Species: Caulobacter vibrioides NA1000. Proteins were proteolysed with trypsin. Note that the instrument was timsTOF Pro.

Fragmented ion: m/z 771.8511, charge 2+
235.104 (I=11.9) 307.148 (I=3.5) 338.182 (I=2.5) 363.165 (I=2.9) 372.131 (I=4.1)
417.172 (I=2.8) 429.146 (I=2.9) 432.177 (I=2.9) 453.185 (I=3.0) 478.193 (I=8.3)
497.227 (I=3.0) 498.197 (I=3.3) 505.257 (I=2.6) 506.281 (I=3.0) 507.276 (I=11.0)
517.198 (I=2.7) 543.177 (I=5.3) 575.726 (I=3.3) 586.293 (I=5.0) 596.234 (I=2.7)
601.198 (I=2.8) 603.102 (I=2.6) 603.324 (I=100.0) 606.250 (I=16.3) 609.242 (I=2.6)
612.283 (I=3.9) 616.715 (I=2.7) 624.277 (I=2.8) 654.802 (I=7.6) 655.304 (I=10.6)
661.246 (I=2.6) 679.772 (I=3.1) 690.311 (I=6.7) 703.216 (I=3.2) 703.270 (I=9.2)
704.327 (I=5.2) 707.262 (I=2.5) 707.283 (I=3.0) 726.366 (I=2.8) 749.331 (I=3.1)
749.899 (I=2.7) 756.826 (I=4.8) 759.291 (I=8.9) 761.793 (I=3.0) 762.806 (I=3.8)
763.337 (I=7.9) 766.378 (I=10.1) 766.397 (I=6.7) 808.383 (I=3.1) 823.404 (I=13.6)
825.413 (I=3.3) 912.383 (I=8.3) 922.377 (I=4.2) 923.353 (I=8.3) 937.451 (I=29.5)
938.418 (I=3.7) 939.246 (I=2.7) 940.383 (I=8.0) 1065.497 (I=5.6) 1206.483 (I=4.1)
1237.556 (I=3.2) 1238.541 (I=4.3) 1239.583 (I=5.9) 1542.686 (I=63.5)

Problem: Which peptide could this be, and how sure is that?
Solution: YAAGDQNGYPPAYR
Match probability: 0.99

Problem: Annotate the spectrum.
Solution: 235.104 is b2, 338.182 is y2, 363.165 is b4, 478.193 is b5, 586.293 is y5-NH3, 603.324 is y5, 606.250 is b6, 654.802 is y12 2+, 655.304 is y12 2+ iso1, 690.311 is y13 2+, 703.270 is b7-NH3, 759.291 is b8-H2O, 763.337 is prec-NH3 2+, 766.397 is y6, 823.404 is y7, 912.383 is a9, 922.377 is b9-H2O, 923.353 is b9-NH3, 937.451 is y8, 940.383 is b9, 1065.497 is y9, 1237.556 is y11, 1542.686 is prec

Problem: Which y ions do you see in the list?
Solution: y2, y5, y6, y7, y8, y9, y11, y12 and y13.